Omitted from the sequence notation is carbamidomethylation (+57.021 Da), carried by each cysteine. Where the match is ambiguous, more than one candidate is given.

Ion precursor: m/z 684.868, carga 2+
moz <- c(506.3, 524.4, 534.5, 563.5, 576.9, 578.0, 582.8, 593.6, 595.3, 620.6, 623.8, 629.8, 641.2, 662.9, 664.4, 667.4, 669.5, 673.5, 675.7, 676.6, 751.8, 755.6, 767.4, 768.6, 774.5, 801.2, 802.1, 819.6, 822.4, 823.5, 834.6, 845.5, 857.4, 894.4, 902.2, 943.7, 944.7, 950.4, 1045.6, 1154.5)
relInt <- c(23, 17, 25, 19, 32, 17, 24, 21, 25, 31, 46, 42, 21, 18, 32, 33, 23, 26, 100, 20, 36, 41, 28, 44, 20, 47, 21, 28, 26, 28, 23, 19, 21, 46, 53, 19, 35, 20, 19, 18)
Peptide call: TIDGHAVGAKLTW
Confidence: 0.99
PTMs: none
Formula: C62H97N17O18
Monoisotopic mass: 1367.7197 Da
Neutral mass: 1367.721 Da
Order taken from the database: T1-I2, D3-H5, V7-A9, L11-W13
Fragment annotation: 774.5 = y7 | 845.5 = y8 | 1154.5 = y11 | 524.4 = b5 | 595.3 = b6 | 822.4 = b9 | 950.4 = b10 | 506.3 = b5-H2O

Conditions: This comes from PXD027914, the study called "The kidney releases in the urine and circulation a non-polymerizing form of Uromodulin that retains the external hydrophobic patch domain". Organism(s): Homo sapiens. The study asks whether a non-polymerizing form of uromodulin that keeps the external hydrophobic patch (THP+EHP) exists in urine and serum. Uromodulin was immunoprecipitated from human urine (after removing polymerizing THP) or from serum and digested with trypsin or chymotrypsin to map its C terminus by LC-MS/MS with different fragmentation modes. Recorded for this sample: method: Orbitrap Fusion Lumos, chymotrypsin digest, CID. Protease used: chymotrypsin. The spectra were recorded with CID fragmentation. Fragment m/z values are accurate only to about 0.5.